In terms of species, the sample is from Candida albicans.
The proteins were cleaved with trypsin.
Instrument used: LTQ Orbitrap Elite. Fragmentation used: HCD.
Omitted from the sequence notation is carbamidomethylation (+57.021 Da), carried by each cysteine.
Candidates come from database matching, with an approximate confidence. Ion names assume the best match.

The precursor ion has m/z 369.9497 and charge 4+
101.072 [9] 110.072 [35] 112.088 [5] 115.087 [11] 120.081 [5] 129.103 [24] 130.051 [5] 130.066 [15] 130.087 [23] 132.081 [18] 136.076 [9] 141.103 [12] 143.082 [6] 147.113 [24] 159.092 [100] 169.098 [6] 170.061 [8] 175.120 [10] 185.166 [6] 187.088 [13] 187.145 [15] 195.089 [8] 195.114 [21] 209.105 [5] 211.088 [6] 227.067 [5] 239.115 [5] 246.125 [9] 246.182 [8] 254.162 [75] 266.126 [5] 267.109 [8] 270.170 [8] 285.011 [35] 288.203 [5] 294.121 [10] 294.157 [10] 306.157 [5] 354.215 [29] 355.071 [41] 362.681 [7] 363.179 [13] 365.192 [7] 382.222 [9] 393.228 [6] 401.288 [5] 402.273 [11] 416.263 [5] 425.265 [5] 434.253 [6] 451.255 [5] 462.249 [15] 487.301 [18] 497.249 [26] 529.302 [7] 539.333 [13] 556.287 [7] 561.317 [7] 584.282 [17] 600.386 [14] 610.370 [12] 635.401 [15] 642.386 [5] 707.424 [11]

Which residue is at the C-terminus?
K = lysine.

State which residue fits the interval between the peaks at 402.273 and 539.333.
With a residue mass of 137.059, histidine (H) matches the gap of 137.060.

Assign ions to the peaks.
y1: 147.113
y2: 246.182
y4: 402.273
y5: 539.333
y5++: 270.170
y6: 610.370
y7: 707.424
y7++: 354.215
b2: 254.162
b3: 382.222
b4: 497.249
b5: 584.282
y1-H2O: 129.103
y1-NH3: 130.087
b3-NH3: 365.192
a5: 556.287
int(PA-CO): 141.103
int(PA): 169.098
int(HG): 195.089
int(AH): 209.105
int(AHG): 266.126
int(HGV): 294.157
int(PAH): 306.157
int(PAHG): 363.179
int(HGVV): 393.228
int(PAHGV): 462.249
int(PAHGVV): 561.317
Imm-Q: 101.072
Imm-H: 110.072
Imm-R-NH3: 112.088
Imm-W: 159.092

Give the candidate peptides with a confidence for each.
RPQDSWPAHGVVK (0.99)

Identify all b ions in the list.
b2, b3, b4 and b5.